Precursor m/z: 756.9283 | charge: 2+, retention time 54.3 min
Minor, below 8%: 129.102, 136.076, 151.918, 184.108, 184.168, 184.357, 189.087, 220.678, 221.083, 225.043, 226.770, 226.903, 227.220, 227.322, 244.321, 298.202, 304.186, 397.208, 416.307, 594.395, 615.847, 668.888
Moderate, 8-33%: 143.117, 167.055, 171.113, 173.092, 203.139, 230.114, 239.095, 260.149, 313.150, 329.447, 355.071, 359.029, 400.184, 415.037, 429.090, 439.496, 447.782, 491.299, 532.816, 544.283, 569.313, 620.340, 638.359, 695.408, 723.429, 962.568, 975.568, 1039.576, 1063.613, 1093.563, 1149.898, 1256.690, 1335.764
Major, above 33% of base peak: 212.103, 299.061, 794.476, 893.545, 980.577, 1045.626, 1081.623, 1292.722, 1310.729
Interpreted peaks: 203.139: y(2) +AL | 304.186: y(3) +T | 171.113: b(2) +AV | 695.408: b(7) | 794.476: b(8) +V | 893.545: b(9) +V | 980.577: b(10) +S | 1081.623: b(11) +T | 1310.729: b(13) +QT | 962.568: b(10)-18 | 1063.613: b(11)-18 | 1292.722: b(13)-18 | 143.117: a(2) | 173.092: TA internal | 189.087: ST internal | 212.103: TQ-18 internal | 230.114: TQ internal
Putative peptide: AVEGPKLVVSTQTAL
Certainty: 0.99
Molecular formula: C67H117N17O22
Error: -9.2 ppm
Explained intensity: 50%
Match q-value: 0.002
From protein: Albumin (ALB, P02769)
Location: 592-606
Species: Bos taurus
Precursor neutral mass: 1511.842 Da
Order taken from the database: A1-V2, E3-L7, A14-L15

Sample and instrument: This sample is of Homo sapiens origin. Experimental condition: strain: SU-DIPG35; material: cultured cells; health: diffuse intrinsic pontine glioma; medium: tumor stem medium; extract: HLA-A2 peptide pull-down (BB7.2); method: Q Exactive Plus, nanoLC-MS/MS DDA. Note that the peptides were measured with no protease digestion.